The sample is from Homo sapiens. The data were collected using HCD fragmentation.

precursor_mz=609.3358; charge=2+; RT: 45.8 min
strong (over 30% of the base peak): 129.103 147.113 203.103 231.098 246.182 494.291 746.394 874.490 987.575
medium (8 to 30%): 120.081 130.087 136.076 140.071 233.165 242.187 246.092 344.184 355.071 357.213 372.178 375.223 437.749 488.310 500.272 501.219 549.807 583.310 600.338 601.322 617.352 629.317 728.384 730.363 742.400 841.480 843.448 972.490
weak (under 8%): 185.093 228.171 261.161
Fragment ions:
  147.113 y1 +K
  246.182 y2 +V
  375.223 y3 +E
  488.310 y4 +I
  617.352 y5 +E
  746.394 y6 +E
  874.490 y7 +K
  437.749 y7(2+)
  987.575 y8 +L
  494.291 y8(2+)
  231.098 b2 +TE
  344.184 b3 +L
  601.322 b5 +KE
  730.363 b6 +E
  843.448 b7 +I
  972.490 b8 +E
  129.103 y1-H2O
  130.087 y1-NH3
  228.171 y2-H2O
  357.213 y3-H2O
  728.384 y6-H2O
  549.807 y9-H2O(2+)
  583.310 b5-H2O
  203.103 a2
  242.187 internal LK
  372.178 internal EEI
  500.272 internal ELKE
  501.219 internal EEIE
Possible peptides: {"TELKEEIEVK": 0.99}
Theoretical neutral mass: 1216.6551 Da; Intensity explained: 87%; From protein: Prefoldin subunit 4 (PFDN4, Q9NQP4); Position in protein: 34-43; Residues the ladder does not order: T1-E2